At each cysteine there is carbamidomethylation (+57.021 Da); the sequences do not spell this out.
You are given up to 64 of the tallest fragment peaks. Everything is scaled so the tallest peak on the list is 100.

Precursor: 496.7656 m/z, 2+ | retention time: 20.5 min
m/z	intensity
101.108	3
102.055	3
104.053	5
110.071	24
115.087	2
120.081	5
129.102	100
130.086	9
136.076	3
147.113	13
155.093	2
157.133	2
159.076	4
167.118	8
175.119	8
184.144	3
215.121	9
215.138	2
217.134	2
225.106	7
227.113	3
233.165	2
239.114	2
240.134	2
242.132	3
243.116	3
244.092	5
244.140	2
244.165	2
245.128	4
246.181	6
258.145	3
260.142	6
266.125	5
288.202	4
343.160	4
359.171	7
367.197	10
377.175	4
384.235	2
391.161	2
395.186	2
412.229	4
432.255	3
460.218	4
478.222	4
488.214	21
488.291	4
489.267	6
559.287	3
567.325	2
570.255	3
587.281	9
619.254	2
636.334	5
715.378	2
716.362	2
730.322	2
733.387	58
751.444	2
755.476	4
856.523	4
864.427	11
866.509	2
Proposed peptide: KMPFNEVK 99%
Mods: none; Chemical formula: C45H73N11O12S; Calculated monoisotopic mass: 991.5161 Da; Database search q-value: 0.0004; Precursor neutral mass: 991.517 Da
Assigned peaks: {"y1": 147.113, "y2": 246.181, "y4": 489.267, "y5": 636.334, "y6": 733.387, "y6^2": 367.197, "y7": 864.427, "b2": 260.142, "y1-H2O": 129.102, "y1-NH3": 130.086, "y6-H2O": 715.378, "y6-NH3": 716.362, "b2-H2O": 242.132, "b2-NH3": 243.116, "b6-NH3": 730.322, "a1": 101.108, "internal NEV": 343.160, "internal PFN": 359.171, "internal FNE": 391.161, "internal PFNE": 488.214, "internal PFNEV": 587.281, "E immonium": 102.055, "M immonium": 104.053, "F immonium": 120.081}

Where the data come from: Cleavage enzyme: trypsin. Measurements were performed with Q Exactive HF-X as the instrument.